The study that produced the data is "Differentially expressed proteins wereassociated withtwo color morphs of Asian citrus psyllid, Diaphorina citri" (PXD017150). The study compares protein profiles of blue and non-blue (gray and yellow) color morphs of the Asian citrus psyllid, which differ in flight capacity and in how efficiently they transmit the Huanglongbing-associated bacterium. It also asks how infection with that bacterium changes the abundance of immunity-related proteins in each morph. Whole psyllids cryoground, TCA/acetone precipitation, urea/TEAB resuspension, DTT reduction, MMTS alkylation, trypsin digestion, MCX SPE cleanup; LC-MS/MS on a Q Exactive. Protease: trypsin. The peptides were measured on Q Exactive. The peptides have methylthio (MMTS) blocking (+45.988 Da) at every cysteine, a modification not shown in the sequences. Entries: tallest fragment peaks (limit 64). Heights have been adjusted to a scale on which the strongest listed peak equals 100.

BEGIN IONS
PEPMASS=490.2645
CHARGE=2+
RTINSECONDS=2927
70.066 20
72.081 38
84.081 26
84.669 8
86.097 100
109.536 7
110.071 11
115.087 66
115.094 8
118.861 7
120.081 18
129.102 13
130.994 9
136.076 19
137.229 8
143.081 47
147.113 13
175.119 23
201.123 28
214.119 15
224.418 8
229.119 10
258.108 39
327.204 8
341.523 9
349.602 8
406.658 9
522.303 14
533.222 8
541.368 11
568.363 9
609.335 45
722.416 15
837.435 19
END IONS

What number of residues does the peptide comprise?
Its length is 9 residues.

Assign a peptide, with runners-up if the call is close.
AADLSSFLR [secure, 99%]

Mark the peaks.
86.097,imm L/I
115.087,a2
120.081,imm F
143.081,b2
175.119,y1
201.123,internal LS
229.119,internal DL
258.108,b3
522.303,y4
609.335,y5
722.416,y6

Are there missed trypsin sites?
No missed cleavages.